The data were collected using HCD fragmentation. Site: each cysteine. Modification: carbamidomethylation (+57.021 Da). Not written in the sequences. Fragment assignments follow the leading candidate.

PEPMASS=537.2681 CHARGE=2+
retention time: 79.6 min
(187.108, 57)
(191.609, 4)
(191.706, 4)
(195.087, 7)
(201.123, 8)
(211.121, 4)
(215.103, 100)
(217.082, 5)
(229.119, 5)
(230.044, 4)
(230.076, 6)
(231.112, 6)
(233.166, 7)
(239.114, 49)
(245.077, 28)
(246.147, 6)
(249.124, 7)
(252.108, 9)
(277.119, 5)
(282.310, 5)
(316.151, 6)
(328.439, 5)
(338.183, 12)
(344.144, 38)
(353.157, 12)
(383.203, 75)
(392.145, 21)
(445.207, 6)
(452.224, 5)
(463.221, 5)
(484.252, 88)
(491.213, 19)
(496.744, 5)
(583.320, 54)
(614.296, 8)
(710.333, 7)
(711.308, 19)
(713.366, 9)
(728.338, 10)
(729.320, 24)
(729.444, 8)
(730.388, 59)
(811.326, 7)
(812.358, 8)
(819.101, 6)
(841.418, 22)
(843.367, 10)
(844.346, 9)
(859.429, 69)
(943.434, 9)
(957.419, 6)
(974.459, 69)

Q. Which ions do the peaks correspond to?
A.
| m/z | ion |
|---|---|
| 246.147 | y2 +NL |
| 383.203 | y3 +H |
| 484.252 | y4 +T |
| 583.320 | y5 +V |
| 730.388 | y6 +F |
| 859.429 | y7 +E |
| 974.459 | y8 +D |
| 215.103 | b2 +VD |
| 344.144 | b3 +E |
| 491.213 | b4 +F |
| 229.119 | y2-NH3 |
| 713.366 | y6-NH3 |
| 841.418 | y7-H2O |
| 187.108 | a2 |
| 316.151 | a3 |
| 463.221 | a4 |
| 201.123 | int(VT) |
| 211.121 | int(TH-CO) |
| 217.082 | int(DE-CO) |
| 239.114 | int(TH) |
| 245.077 | int(DE) |
| 249.124 | int(EF-CO) |
| 252.108 | int(HN) |
| 277.119 | int(EF) |
| 338.183 | int(VTH) |
| 353.157 | int(THN) |
| 392.145 | int(DEF) |
| 452.224 | int(VTHN) |

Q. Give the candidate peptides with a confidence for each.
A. VDEFVTHNL
Est. probability: 0.99